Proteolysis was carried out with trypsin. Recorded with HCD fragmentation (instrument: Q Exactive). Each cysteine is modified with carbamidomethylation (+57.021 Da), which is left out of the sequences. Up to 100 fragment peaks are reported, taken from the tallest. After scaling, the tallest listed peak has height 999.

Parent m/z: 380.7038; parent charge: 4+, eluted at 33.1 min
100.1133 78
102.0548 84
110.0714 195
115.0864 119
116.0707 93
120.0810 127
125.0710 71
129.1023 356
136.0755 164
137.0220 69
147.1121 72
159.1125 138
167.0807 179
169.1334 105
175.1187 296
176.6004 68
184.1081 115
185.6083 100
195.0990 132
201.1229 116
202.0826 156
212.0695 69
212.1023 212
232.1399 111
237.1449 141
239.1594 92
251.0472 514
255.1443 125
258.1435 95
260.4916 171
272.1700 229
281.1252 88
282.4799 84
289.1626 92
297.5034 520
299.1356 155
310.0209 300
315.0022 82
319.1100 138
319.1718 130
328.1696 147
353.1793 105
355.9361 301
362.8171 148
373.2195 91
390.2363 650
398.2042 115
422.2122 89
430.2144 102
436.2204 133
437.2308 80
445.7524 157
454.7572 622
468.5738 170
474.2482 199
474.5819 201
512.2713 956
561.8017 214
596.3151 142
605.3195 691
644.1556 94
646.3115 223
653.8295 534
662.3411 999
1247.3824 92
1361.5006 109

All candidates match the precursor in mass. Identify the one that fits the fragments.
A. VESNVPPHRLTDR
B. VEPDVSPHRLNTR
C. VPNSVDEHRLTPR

Option C: VPNSVDEHRLTPR. Compare the matched b and y ions: 2 for A, 2 for B and 12 for C.

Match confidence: 0.99
Labelled peaks:
- 662.34: y11²⁺
- 512.27: y8²⁺
- 605.32: y10²⁺
- 390.24: y6²⁺
- 454.76: y7²⁺
- 653.83: y11-NH3²⁺
- 355.94: y12⁴⁺
- 175.12: y1
- 272.17: y2
- 561.80: y9²⁺
- 212.10: internal-PN
- 474.58: y12³⁺ isotope
- 474.25: y12³⁺
- 110.07: immonium H
- 260.49: y6³⁺
- 445.75: y7-H2O²⁺
- 202.08: internal-NS
- 299.14: internal-PNS
- 596.32: y10-H2O²⁺
- 255.14: y2-NH3
- 398.20: b4
- 184.11: internal-PN-CO
- 169.13: a2
- 373.22: y3
- 281.13: internal-PNS-H2O
- 102.05: immonium E